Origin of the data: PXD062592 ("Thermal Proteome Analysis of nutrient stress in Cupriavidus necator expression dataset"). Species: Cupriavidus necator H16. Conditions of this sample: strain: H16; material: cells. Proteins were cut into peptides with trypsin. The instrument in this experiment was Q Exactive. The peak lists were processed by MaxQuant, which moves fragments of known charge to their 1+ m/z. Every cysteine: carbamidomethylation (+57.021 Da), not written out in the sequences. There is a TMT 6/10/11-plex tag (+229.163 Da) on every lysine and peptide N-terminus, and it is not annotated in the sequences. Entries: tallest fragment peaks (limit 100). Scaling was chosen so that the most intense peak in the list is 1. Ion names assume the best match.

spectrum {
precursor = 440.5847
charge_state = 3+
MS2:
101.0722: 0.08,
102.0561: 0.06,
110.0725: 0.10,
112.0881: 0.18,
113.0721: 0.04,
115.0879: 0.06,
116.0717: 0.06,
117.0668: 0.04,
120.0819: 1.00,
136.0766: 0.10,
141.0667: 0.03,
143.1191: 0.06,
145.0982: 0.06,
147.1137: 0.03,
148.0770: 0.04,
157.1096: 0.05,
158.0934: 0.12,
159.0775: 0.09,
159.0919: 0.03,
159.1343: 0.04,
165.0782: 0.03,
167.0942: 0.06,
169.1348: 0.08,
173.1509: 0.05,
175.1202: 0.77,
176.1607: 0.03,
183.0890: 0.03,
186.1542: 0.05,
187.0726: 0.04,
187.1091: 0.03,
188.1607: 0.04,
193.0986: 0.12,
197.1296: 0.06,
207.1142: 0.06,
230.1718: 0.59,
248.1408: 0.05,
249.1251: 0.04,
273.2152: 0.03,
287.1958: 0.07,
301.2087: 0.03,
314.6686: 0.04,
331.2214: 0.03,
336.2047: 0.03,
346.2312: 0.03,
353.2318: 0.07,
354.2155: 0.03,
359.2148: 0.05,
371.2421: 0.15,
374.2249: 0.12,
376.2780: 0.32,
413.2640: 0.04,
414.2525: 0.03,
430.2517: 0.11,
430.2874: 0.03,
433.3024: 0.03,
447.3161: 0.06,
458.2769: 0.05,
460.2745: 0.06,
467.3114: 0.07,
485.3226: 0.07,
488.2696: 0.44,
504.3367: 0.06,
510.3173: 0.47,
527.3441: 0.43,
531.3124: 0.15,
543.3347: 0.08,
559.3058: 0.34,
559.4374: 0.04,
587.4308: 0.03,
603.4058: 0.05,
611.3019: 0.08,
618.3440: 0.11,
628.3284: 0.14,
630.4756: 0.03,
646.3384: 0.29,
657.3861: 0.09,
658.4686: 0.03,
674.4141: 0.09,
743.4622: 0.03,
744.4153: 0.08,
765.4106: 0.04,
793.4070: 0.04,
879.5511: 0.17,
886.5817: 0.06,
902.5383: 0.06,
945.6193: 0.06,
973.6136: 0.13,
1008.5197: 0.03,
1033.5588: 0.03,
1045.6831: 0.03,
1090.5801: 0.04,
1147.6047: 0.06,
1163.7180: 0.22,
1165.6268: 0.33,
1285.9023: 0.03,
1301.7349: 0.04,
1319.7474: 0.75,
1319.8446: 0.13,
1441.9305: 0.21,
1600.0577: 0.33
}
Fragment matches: 175.1202 = y1 +R; 331.2214 = y2 +R; 430.2874 = y3 +V; 527.3441 = y4 +P; 674.4141 = y5 +F; 1033.5588 = y9; 287.1958 = b1 +G; 374.2249 = b2 +S; 488.2696 = b3 +N; 559.3058 = b4 +A; 646.3384 = b5 +S; 793.4070 = b6 +F; 157.1096 = y1-18; 158.0934 = y1-17; 413.2640 = y3-17; 510.3173 = y4-17; 657.3861 = y5-17; 744.4153 = y6-17; 628.3284 = b5-18; 346.2312 = a2; 460.2745 = a3; 531.3124 = a4; 618.3440 = a5; 765.4106 = a6; 1319.7474 = precursor; 353.2318 = internal-PVR; 112.0881 = R-17 immonium; 120.0819 = F immonium; 230.1718 = whole tag
What it could be:
- GSNASFPVRR, very strong
PTMs: only the fixed ones
Chemical formula: C54[13C]4H95N18[15N]O16
Matched intensity: 56%
Protein match: FAA hydrolase family protein (H16_A0361, Q0KEQ9)
Taxon: Cupriavidus necator